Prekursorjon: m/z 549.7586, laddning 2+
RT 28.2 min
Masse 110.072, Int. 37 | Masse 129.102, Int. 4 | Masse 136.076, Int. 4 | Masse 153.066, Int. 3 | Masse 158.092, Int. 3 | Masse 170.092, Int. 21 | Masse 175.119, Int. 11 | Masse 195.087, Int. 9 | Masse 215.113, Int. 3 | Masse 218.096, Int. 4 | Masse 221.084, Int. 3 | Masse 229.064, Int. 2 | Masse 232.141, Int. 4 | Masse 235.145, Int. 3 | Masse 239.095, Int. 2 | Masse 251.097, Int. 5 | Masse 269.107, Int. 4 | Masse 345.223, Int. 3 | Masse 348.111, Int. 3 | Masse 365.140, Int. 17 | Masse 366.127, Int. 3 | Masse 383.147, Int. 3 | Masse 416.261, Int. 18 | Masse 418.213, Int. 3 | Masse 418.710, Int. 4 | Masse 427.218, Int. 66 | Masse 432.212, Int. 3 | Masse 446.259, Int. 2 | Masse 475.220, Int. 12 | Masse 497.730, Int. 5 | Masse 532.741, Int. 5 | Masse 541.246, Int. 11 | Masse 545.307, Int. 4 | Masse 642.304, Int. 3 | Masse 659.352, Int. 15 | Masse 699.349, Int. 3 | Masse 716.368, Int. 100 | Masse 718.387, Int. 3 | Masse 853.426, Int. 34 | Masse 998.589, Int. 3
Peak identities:
- 110.072: imm H
- 158.092: y1-NH3
- 175.119: y1
- 195.087: HG internal
- 215.113: y2-NH3
- 218.096: a2
- 229.064: b2-NH3
- 232.141: y2
- 269.107: MH internal
- 345.223: y3
- 365.140: b3-H2O
- 366.127: b3-NH3
- 383.147: b3
- 416.261: y4
- 418.213: y8-H2O 2+
- 427.218: y8 2+
- 541.246: precursor-NH3 2+
- 545.307: y5
- 659.352: y6
- 699.349: y7-NH3
- 716.368: y7
- 853.426: y8
Best hit: NMHGNEALGR (prob. 0.99)
Chemical formula: C43H71N17O15S
Explained intensity: 80%
Bonds covered: 8 of 9
Observed mass: 1097.503 Da
Residues whose order the peaks leave open: N1-M2

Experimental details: Sample organism: Homo sapiens. Peptides were fragmented with HCD.